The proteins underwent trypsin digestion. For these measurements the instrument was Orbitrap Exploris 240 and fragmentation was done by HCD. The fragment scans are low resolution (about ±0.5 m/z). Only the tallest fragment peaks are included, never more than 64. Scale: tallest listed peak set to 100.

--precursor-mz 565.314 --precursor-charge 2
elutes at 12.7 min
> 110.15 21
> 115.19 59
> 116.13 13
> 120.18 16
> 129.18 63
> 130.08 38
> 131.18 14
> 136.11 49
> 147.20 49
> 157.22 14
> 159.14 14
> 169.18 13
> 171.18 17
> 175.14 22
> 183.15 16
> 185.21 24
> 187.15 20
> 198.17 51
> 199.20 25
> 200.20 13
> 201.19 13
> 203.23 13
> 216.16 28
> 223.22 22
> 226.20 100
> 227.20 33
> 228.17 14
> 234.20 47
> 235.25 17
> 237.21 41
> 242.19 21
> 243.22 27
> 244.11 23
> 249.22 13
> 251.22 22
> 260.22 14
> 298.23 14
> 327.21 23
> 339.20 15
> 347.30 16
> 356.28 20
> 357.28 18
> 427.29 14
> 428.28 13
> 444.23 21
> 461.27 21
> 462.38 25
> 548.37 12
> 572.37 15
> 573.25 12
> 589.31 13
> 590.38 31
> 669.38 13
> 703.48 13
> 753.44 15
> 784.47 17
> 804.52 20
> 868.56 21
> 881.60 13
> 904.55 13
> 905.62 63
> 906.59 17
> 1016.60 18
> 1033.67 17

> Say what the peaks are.
147.20: y1, 234.20: y2, 347.30: y3, 461.27: y4, 589.31: y5, 904.55: y8, 226.20: b2, 327.21: b3, 428.28: b4, 669.38: b6, 129.18: y1-H2O, 216.16: y2-H2O, 572.37: y5-NH3, 198.17: a2, 868.56: a8

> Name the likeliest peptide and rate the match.
PQTTLQNLSK, very strong, 99%

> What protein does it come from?
3-ketoacyl-CoA thiolase, mitochondrial (408291, A0A7M7R2I6), residues 227 to 236.